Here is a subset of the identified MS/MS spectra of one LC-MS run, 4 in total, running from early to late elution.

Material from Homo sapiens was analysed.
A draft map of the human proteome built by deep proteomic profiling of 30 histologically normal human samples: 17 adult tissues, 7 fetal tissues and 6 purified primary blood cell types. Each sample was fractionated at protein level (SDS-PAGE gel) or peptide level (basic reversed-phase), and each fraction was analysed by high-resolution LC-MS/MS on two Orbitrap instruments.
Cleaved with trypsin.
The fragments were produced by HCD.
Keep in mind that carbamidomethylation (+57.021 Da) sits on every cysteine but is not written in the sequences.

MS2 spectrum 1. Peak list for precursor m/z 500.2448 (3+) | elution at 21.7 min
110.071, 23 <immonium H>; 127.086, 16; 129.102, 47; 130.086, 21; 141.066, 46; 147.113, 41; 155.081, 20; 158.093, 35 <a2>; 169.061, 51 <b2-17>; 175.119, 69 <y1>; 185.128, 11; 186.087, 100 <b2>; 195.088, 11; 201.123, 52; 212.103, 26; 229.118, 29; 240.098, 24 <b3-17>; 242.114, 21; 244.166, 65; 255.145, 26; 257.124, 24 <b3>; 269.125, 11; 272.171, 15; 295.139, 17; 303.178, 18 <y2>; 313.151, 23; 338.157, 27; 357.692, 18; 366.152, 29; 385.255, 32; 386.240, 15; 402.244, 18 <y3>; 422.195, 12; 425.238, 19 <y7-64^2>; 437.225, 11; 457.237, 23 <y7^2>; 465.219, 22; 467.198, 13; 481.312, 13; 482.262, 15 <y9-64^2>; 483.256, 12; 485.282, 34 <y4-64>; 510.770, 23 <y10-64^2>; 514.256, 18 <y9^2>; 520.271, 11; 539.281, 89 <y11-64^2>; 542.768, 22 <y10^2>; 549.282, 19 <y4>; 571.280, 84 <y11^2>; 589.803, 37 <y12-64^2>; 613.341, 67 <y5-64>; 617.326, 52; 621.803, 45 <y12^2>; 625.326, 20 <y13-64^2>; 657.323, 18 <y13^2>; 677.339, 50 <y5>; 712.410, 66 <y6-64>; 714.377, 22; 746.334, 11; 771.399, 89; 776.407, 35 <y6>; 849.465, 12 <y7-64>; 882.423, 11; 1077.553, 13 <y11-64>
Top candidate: ANATGGGGHVQM(ox)VQR (prob. 0.99)
Formula: C59H99N23O21S
Error: +1.3 ppm
Explained intensity: 54%
From protein: Polyunsaturated fatty acid 5-lipoxygenase (ALOX5, P09917)
Order taken from the database: A1-N2

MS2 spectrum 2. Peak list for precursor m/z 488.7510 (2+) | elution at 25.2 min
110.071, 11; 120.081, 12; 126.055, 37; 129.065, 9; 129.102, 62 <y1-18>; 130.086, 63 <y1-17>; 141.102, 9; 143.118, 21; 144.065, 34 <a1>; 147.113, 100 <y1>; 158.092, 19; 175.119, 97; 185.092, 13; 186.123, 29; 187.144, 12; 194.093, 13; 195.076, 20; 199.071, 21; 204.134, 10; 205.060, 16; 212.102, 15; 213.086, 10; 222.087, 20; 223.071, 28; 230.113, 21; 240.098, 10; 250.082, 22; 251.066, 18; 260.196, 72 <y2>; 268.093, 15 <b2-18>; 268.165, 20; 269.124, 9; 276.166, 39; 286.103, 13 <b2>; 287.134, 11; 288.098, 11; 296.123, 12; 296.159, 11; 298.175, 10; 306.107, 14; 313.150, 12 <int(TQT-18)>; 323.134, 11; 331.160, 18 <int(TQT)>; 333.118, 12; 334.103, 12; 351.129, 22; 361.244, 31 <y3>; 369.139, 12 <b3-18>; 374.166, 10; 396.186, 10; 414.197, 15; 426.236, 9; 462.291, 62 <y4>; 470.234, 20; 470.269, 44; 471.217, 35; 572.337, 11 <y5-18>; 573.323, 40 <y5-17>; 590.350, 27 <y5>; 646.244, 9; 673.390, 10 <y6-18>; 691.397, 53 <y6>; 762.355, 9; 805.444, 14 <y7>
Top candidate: (ac)-ENTQTTIK (prob. 0.99)
Formula: C40H69N11O17
Error: +0.2 ppm
Explained intensity: 43%
From protein: Heterogeneous nuclear ribonucleoprotein K (HNRNPK, P61978)
Order taken from the database: none

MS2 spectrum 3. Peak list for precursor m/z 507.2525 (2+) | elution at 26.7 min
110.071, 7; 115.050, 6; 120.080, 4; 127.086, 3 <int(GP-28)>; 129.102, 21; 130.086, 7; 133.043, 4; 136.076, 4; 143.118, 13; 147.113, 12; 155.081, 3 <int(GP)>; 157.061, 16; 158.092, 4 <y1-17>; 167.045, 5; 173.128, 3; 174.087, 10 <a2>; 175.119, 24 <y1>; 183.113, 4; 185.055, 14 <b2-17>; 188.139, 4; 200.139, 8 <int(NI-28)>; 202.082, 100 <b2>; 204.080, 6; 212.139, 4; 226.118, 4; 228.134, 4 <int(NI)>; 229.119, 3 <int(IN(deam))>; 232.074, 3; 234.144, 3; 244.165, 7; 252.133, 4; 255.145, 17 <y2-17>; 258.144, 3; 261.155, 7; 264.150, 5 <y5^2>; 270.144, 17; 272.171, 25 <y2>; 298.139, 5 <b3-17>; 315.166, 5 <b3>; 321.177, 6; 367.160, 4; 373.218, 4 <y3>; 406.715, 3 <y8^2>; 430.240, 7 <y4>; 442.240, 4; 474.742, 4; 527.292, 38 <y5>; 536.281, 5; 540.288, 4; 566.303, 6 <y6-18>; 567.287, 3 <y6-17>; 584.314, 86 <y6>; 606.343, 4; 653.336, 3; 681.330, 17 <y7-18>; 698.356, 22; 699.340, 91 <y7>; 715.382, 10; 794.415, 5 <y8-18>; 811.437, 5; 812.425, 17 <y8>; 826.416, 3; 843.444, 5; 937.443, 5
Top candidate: SNIN(deam)GPGTPR (prob. 0.99)
Formula: C41H68N14O16
Error: -3.3 ppm
Explained intensity: 67%
From protein: Serine/threonine-protein phosphatase 4 regulatory subunit 2 (PPP4R2, Q9NY27)
Order taken from the database: S1-N2

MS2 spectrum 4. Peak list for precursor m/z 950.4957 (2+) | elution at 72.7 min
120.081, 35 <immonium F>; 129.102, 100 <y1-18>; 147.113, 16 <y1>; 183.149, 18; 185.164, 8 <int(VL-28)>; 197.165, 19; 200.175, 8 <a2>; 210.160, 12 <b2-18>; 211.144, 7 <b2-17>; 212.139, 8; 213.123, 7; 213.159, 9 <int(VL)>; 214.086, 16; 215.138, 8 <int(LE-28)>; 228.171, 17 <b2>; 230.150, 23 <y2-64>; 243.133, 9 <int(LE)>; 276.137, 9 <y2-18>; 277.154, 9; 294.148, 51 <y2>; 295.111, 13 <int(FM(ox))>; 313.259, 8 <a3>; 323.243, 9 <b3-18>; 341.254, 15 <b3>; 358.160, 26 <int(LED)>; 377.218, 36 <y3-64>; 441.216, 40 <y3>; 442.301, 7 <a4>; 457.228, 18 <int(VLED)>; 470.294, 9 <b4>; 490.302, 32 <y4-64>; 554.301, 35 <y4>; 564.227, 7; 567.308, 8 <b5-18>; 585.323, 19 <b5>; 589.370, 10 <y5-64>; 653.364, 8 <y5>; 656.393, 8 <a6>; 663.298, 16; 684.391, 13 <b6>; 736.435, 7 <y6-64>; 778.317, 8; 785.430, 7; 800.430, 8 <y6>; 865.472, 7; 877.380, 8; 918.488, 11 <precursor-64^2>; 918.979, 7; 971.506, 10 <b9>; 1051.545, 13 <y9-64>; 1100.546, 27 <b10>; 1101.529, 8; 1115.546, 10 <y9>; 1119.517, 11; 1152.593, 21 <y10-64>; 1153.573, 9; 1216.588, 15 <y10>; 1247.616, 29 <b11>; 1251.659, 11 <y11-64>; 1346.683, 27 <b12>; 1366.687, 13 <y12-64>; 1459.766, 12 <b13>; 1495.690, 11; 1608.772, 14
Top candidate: KVLEDVTGEEFVLFM(ox)K (prob. 0.99)
Formula: C87H138N18O27S
Error: +3.6 ppm
Explained intensity: 81%
From protein: Apoptosis inhibitor 5 (API5, Q9BZZ5)
Order taken from the database: K1-V2, G8-E9